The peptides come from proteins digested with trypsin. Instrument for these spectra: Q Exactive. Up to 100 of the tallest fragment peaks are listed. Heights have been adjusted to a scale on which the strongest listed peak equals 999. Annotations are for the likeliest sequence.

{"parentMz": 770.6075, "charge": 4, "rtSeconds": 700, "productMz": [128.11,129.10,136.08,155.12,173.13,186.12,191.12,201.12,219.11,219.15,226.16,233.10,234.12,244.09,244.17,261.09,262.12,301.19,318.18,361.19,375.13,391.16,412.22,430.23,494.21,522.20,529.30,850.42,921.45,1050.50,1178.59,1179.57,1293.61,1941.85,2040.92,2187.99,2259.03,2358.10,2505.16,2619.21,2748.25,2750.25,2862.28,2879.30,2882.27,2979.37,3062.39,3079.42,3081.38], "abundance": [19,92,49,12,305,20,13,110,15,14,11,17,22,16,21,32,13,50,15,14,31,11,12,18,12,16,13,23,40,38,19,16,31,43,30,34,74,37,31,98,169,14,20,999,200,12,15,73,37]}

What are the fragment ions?
- 244.17: y2 +PK
- 301.19: y3 +G
- 430.23: y4 +E
- 529.30: y5 +V
- 850.42: y8 +CFA
- 921.45: y9 +A
- 1050.50: y10 +E
- 1178.59: y11 +K
- 1293.61: y12 +D
- 1941.85: y19
- 2040.92: y20 +V
- 2187.99: y21 +F
- 2259.03: y22 +A
- 2358.10: y23 +V
- 2505.16: y24 +F
- 2619.21: y25 +N
- 2748.25: y26 +E
- 2879.30: y27 +M
- 201.12: b2 +TV
- 129.10: y1-H2O
- 226.16: y2-H2O
- 412.22: y4-H2O
- 2862.28: y27-NH3
- 173.13: a2
- 3079.42: precursor
- 186.12: internal-GK
- 191.12: internal-AF-CO
- 219.11: internal-AF
- 233.10: internal-ME-CO
- 234.12: internal-NF-CO
- 244.09: internal-EN
- 261.09: internal-ME
- 262.12: internal-NF
- 318.18: internal-FVA
- 361.19: internal-NFV
- 375.13: internal-MEN
- 391.16: internal-ENF
- 522.20: internal-MENF

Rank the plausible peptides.
* TVMENFVAFVGKCCAADDKEACFAVEGPK, 99%

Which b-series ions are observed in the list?
b2.

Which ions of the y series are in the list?
y2, y3, y4, y5, y8, y9, y10, y11, y12, y19, y20, y21, y22, y23, y24, y25, y26 and y27.